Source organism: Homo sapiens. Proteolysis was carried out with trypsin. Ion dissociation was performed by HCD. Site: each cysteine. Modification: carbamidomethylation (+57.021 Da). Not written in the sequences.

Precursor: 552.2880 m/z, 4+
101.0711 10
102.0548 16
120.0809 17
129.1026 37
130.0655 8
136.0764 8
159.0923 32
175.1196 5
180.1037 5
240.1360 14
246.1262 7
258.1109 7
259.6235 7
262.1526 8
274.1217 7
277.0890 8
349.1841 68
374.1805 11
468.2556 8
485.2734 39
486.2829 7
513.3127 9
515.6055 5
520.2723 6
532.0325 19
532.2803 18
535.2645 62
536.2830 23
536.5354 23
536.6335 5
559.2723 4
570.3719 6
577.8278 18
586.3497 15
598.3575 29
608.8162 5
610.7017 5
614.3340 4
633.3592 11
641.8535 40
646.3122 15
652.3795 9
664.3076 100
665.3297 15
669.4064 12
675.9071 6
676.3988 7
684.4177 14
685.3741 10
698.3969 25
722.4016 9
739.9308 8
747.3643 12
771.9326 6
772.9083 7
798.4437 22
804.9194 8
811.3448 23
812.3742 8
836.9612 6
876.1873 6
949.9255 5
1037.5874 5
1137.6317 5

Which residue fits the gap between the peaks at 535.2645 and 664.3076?
Spacing 129.0431 -> glutamate (E), residue mass 129.0426.

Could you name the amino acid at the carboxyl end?
Residue: arginine (R).

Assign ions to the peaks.
175.1196 [y1], 262.1526 [y2], 349.1841 [y3], 535.2645 [y4], 664.3076 [y5], 811.3448 [y6], 485.2734 [b4], 598.3575 [b5], 798.4437 [b7], 577.8278 [b10²⁺], 641.8535 [b11²⁺], 698.3969 [b12²⁺], 259.6235 [y4-NH3²⁺], 240.1360 [b2-H2O], 246.1262 [WS-CO internal], 258.1109 [EQ internal], 274.1217 [WS internal], 277.0890 [M(ox)E internal], 101.0711 [imm Q], 102.0548 [imm E], 159.0923 [imm W]

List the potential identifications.
KENLLAEKVEQLM(ox)EWSSR (confident)

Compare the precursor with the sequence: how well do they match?
The calculated m/z comes out at 552.2848, for an error of +5.9 ppm.

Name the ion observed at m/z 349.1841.
Assignment for m/z 349.1841: y3, i.e. the last 3 residues (SSR), charge 1+.